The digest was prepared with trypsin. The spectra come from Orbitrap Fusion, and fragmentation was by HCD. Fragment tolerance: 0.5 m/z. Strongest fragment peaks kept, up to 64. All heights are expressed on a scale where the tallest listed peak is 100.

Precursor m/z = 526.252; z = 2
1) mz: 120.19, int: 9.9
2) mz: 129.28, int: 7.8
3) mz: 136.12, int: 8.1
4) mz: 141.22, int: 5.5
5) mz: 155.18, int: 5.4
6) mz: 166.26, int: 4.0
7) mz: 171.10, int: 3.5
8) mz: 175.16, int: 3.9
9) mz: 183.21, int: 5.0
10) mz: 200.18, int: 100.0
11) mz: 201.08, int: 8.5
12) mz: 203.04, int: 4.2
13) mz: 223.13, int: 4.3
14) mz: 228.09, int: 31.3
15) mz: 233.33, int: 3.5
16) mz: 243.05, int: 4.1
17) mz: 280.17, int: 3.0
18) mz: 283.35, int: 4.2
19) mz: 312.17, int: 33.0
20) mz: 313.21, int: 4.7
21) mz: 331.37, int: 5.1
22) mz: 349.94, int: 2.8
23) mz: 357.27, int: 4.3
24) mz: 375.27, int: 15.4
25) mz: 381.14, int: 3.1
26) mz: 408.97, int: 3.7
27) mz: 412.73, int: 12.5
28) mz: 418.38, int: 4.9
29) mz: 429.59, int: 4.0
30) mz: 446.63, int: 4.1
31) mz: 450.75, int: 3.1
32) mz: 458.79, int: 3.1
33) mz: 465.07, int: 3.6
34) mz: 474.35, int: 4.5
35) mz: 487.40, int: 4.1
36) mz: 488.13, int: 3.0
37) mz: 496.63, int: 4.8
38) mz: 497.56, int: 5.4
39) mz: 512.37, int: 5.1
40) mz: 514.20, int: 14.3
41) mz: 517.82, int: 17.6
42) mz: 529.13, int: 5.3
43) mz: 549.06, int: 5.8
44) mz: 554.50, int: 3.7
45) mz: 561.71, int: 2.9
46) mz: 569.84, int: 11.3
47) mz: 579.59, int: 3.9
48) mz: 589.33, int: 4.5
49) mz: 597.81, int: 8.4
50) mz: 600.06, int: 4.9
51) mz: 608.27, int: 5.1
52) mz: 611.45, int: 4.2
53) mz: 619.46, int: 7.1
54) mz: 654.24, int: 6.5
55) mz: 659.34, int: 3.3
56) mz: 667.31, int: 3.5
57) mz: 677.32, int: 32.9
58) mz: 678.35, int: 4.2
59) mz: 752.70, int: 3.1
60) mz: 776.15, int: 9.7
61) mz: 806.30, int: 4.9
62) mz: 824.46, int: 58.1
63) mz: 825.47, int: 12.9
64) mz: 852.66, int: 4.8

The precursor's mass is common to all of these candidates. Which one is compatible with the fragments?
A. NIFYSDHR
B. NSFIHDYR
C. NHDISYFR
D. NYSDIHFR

Select A (NIFYSDHR). Matches among the b and y ions: 8 for A, 2 for B, 1 for C and 2 for D.

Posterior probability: 99%
Peak annotations:
120.19,imm. F
136.12,imm. Y
175.16,y1
200.18,a2
228.09,b2
312.17,y2
357.27,b3-H2O
375.27,b3
412.73,y6²⁺
514.20,y4
608.27,b5-NH3
659.34,y5-H2O
677.32,y5
678.35,y5 M+1
806.30,y6-H2O
824.46,y6
825.47,y6 M+1